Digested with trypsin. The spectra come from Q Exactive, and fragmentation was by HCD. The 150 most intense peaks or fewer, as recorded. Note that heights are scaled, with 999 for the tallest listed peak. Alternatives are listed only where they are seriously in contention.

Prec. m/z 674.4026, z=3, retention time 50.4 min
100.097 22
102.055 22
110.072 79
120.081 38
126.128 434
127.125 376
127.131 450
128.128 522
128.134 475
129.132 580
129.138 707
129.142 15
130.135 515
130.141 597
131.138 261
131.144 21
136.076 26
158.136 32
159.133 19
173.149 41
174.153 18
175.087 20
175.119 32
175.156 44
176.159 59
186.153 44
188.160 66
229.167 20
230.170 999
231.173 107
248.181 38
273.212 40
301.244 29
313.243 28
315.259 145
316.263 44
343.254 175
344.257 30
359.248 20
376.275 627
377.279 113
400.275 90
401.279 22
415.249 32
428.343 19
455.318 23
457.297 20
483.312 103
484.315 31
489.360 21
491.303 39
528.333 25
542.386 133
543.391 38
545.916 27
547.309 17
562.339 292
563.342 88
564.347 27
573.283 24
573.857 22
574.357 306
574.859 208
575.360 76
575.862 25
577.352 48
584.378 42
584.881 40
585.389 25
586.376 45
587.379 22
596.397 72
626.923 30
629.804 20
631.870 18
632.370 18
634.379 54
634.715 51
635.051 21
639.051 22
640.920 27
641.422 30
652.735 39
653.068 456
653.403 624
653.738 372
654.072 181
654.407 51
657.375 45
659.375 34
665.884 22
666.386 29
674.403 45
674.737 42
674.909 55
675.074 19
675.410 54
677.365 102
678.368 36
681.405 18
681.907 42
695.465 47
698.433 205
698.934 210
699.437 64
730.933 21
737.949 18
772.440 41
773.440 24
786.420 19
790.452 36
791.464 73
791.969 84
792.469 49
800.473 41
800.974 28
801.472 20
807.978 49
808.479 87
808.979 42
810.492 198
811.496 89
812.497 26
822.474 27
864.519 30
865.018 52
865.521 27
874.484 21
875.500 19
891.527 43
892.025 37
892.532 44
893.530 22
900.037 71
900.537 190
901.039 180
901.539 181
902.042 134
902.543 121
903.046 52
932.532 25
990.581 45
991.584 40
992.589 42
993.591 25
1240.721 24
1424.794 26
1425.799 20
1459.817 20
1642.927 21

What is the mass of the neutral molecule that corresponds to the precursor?
The expression (m/z − 1.00728) × 3 evaluates to 2020.186 Da.

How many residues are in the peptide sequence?
Residue count: 12.

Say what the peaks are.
{"376.275": "y1", "491.303": "y2", "562.339": "y3", "677.365": "y4", "790.452": "y5", "574.357": "y6²⁺", "631.870": "y7²⁺", "681.405": "y8²⁺", "737.949": "y9²⁺", "343.254": "b1", "400.275": "b2", "547.309": "b3", "874.484": "b6", "359.248": "y1-NH3", "772.440": "y5-H2O", "483.312": "b3-CH4SO", "596.397": "b4-CH4SO", "695.465": "b5-CH4SO", "810.492": "b6-CH4SO", "315.259": "a1", "653.068": "p-CH4SO³⁺", "674.403": "p³⁺", "586.376": "int(DK[TMT6plex]I)", "230.170": "tag ion", "126.128": "reporter ion", "127.125": "reporter ion", "127.131": "reporter ion", "128.128": "reporter ion", "128.134": "reporter ion", "129.132": "reporter ion", "129.138": "reporter ion", "129.142": "reporter ion", "130.135": "reporter ion", "130.141": "reporter ion", "131.138": "reporter ion", "131.144": "reporter ion", "231.173": "tag ion+i", "316.263": "a1+i", "344.257": "b1+i", "377.279": "y1+i", "401.279": "b2+i", "484.315": "b3-CH4SO+i", "563.342": "y3+i", "564.347": "y3+2i", "574.859": "y6²⁺+i", "575.360": "y6²⁺+2i", "575.862": "y6²⁺+3i", "587.379": "int(DK[TMT6plex]I)+i", "632.370": "y7²⁺+i", "653.403": "p-CH4SO³⁺+i", "653.738": "p-CH4SO³⁺+2i", "654.072": "p-CH4SO³⁺+3i", "674.737": "p³⁺+i", "675.074": "p³⁺+2i", "678.368": "y4+i", "773.440": "y5-H2O+i", "811.496": "b6-CH4SO+i", "812.497": "b6-CH4SO+2i"}

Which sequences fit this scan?
[TMT6plex]-LGM[Oxidation]IVDK[TMT6plex]IDADK[TMT6plex] [near certain]

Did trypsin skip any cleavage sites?
The missed-cleavage count is 1, with no cut after K7.

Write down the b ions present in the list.
b1, b2, b3 and b6.

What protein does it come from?
Calumenin (Calu, Q6XLQ8), residues 73 to 84.